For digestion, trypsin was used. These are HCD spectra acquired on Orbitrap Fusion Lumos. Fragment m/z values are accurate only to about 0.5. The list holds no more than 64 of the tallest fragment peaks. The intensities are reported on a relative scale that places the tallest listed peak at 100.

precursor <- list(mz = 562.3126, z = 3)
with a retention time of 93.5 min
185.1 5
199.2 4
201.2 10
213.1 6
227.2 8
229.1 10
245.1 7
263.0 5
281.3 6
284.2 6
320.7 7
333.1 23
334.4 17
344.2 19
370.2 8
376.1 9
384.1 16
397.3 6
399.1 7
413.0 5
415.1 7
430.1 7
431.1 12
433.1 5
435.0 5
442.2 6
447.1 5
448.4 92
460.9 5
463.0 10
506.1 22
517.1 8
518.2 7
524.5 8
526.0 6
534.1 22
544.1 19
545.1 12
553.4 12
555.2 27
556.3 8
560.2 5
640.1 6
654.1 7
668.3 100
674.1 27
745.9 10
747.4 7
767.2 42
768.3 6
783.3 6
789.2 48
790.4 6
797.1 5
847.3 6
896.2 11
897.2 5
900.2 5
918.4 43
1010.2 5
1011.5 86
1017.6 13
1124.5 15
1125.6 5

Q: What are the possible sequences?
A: GRDILIVEDIIDTGR
Conf.: 0.99
Runners-up: none close

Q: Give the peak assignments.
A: 333.1 (y3), 384.1 (b7^2+), 430.1 (y4-H2O), 431.1 (y4-NH3), 442.2 (b4), 448.4 (y4 or b8^2+), 506.1 (b9^2+), 544.1 (y5-NH3), 555.2 (b5), 668.3 (b6), 674.1 (y6), 767.2 (b7), 768.3 (b7 isotope), 789.2 (y7), 790.4 (y7 isotope), 896.2 (b8), 897.2 (b8 isotope), 918.4 (y8), 1011.5 (b9), 1017.6 (y9), 1124.5 (b10), 1125.6 (b10 isotope)

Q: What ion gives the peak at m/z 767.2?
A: That peak, m/z 767.2, is b7: the first 7 residues (GRDILIV), charge 1+.